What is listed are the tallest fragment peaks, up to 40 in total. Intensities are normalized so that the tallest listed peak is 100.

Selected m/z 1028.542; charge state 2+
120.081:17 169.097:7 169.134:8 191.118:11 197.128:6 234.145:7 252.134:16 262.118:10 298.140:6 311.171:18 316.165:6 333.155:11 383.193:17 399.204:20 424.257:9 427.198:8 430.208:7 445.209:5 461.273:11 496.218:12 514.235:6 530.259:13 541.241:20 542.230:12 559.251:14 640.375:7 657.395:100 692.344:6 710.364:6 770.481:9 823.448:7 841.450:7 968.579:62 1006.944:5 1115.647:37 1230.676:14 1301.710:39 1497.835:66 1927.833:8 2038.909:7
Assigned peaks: [(120.081, "imm. F"), (169.097, "internal PA"), (169.134, "internal PV-CO"), (197.128, "internal PV"), (234.145, "y2"), (262.118, "internal FN"), (298.140, "b3"), (311.171, "internal NPV"), (316.165, "internal PAF"), (333.155, "internal AFN"), (383.193, "internal PVAD"), (424.257, "internal LPVN"), (427.198, "b4-H2O"), (430.208, "internal PAFN"), (445.209, "b4"), (461.273, "y4"), (530.259, "internal PVADF"), (541.241, "b5-H2O"), (542.230, "b5-NH3"), (559.251, "b5"), (657.395, "y6"), (770.481, "y7"), (968.579, "y9"), (1115.647, "y10"), (1230.676, "y11"), (1301.710, "y12"), (1497.835, "y14")]
Rank 1: EPAFNPVADFPTLPVNLSK
How sure: confident
Modifications: none; Formula: C96H146N22O28; Theoretical neutral mass: 2055.0677 Da; Matched intensity: 82%; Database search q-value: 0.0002; From protein: RING-type E3 ubiquitin transferase (LOC113492038, A0A7E5VA05); Observed mass: 2055.069 Da; Order taken from the database: E1-A3, P6-V7, P11-T12, P14-V15, N16-L17, S18-K19

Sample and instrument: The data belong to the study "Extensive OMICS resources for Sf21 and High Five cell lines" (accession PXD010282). Species listed for the study: Spodoptera frugiperda and Trichoplusia ni. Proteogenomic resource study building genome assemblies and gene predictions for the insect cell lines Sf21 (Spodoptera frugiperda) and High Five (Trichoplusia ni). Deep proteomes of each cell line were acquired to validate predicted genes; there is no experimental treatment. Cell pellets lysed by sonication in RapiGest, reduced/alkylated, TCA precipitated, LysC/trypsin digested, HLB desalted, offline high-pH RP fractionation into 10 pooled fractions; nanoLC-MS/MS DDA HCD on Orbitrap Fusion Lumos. Sample conditions: strain: High Five; material: cells; extract: tryptic peptides, high pH reversed-phase prefractionated; method: MaxQuant Andromeda peak list, HCD FTMS. The digestion used trypsin. Processing: isotope clusters collapsed and converted to charge 1; other peaks left as measured.